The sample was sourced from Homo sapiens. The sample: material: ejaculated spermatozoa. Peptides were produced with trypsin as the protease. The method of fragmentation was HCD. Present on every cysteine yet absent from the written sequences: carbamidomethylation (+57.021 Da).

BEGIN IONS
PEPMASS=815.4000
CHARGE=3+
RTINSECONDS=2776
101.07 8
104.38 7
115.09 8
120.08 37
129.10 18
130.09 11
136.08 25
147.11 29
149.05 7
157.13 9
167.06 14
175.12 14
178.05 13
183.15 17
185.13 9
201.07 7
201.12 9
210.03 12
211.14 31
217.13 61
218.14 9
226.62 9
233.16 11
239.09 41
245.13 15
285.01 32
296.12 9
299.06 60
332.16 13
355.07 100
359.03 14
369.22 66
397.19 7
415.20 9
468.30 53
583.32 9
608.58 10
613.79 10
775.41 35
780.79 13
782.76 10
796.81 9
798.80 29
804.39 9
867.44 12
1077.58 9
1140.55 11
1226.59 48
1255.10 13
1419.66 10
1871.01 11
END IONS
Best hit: ESPFSTSASPLLSGSQHFDVPPR as its M+1 isotope (very likely, 90%)
Modified residues: none
Theoretical neutral mass: 2442.1816 Da
Bond coverage: 7 of 22
Source protein: Exportin-1 (XPO1, O14980)
Species: Homo sapiens
Precursor neutral mass: 2443.178 Da (M+1 peak)
Residues whose order the peaks leave open: E1-S9, P10-L12, S13-Q16, H17-F18
Fragment assignments: y1 (175.12) | y3 (369.22) | y4 (468.30) | y5 (583.32) | y7 (867.44) | y11 (1226.59) | y11^2 (613.79) | y14^2 (775.41) | b3-18 (296.12) | int(SPF) (332.16) | imm(Q) (101.07) | imm(F) (120.08)